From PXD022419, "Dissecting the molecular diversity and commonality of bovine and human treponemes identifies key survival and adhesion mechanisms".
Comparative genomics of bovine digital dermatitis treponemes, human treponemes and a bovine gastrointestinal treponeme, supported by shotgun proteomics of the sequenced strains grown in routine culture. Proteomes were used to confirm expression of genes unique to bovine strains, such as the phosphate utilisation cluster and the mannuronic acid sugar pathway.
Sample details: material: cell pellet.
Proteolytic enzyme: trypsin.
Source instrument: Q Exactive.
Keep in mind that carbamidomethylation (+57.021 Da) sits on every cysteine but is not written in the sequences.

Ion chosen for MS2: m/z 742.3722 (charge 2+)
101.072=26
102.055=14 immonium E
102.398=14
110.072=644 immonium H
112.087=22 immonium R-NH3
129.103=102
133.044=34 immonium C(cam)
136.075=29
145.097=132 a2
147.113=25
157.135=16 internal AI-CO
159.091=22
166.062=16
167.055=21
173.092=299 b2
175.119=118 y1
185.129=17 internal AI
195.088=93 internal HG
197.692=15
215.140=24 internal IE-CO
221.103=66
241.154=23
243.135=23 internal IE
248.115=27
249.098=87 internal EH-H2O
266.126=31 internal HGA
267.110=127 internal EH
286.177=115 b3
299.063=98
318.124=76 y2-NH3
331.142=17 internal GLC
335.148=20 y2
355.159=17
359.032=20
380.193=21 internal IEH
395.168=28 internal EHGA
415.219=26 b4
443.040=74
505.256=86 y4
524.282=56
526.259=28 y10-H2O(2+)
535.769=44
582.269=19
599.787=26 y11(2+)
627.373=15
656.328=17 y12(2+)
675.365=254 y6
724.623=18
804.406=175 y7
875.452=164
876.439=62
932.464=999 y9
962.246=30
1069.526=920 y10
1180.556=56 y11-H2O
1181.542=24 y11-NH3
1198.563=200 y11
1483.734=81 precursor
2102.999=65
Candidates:
  TAIEHGAEGIGLCR (almost certain, 99%)
Molecular formula: C61H102N20O21S; Calculated mass: 1482.7249 Da; Error: +3.3 ppm; Bonds covered: 9 of 13; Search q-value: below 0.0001; Protein match: Pyruvate, phosphate dikinase (ppdK, A0A0B7GVS2); Protein positions: 565-578; Measured neutral mass: 1482.730 Da